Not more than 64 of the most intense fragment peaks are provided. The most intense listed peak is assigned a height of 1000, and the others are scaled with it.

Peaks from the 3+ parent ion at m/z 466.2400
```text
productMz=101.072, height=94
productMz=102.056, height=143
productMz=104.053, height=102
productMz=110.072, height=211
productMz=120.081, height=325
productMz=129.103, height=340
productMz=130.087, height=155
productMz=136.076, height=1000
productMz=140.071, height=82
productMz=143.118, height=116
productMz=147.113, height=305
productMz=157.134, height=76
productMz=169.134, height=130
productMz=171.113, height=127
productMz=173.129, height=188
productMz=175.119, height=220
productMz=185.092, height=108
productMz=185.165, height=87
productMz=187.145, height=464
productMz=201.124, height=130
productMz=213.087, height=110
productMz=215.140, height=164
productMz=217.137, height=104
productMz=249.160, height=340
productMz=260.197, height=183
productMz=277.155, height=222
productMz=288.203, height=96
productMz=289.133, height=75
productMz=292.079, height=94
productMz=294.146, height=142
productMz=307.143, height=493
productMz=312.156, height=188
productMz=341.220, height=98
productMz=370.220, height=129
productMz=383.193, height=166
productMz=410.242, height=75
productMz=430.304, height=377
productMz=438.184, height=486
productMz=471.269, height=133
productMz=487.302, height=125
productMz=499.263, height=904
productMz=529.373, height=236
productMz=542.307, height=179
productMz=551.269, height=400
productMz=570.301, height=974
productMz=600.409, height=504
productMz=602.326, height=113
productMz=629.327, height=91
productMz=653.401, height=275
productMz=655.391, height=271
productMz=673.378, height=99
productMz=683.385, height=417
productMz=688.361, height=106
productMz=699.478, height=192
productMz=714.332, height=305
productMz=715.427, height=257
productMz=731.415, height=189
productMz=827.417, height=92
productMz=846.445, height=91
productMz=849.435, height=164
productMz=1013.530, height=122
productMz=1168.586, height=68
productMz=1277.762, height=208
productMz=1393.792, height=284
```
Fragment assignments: immonium Y (136.076), b(5) (570.301), b(4) (499.263), y(2) (307.143), y(3) (438.184), b(6) (683.385), y(4) (551.269), internal IY-CO (249.160), y(1)-H2O (129.103), y(5) (714.332), y(1) (147.113), a(6) (655.391), internal IY (277.155), a(5) (542.307), y(1)-NH3 (130.087), immonium E (102.056), b(8)-H2O²⁺ (471.269), b(3) (370.220), immonium M (104.053), internal MC(+57.02) (292.079), y(6) (827.417), b(7) (846.445), y(2)-H2O (289.133)
Match: RVNEAIYLMC(+57.02)K
Estimated confidence: firm, 99%
Other candidates: -
Formula: C60H101N17O17S2
Calculated monoisotopic mass: 1395.7003 Da
Mass error: -1.5 ppm
Bonds covered: 8 of 10
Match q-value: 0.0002
Source protein: 40S ribosomal protein S5, putative (Tb11.02.4170, Q385D9)
Position in protein: 132-142
Protein's organism: Trypanosoma brucei

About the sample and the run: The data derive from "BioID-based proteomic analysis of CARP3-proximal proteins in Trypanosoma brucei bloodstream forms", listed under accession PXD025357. Organism of origin: Trypanosoma brucei. Sample details: material: cells; time: bloodstream form. Proteolysis: trypsin. The instrument used was Q Exactive. Peaks come from MaxQuant's processed lists, in which most multiply charged fragments are given as 1+.